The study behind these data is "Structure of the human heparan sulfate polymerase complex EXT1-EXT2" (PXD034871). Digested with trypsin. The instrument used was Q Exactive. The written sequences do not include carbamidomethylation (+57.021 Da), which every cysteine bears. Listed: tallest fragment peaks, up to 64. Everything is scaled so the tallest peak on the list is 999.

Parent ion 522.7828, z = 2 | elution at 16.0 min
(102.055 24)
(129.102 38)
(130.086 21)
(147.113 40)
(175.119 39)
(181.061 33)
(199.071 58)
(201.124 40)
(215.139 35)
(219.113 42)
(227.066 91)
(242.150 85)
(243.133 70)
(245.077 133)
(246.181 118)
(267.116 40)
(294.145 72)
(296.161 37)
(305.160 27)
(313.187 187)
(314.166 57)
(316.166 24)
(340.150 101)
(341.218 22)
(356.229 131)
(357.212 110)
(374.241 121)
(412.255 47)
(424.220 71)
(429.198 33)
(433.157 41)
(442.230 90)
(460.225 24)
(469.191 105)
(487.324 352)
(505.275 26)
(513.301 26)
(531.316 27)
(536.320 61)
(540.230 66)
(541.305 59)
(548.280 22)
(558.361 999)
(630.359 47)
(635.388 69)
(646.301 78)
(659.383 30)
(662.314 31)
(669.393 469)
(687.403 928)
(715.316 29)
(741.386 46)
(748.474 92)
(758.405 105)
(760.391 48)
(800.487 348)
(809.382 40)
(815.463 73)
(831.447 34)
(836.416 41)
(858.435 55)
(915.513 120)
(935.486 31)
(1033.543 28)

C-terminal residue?
K (lysine).

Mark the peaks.
147.11 → y1 +K
246.18 → y2 +V
374.24 → y3 +Q
487.32 → y4 +L
558.36 → y5 +A
687.40 → y6 +E
800.49 → y7 +L
915.51 → y8 +D
245.08 → b2 +ED
129.10 → y1-H2O
130.09 → y1-NH3
356.23 → y3-H2O
357.21 → y3-NH3
669.39 → y6-H2O
227.07 → b2-H2O
340.15 → b3-H2O
469.19 → b4-H2O
540.23 → b5-H2O
102.06 → a1
215.14 → int(LE-CO)
242.15 → int(LQ)
243.13 → int(LE)
313.19 → int(ALQ)
341.22 → int(LQV)
412.26 → int(ALQV)
429.20 → int(DLEA)
442.23 → int(EALQ)

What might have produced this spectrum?
EDLEALQVK
P(correct): 0.99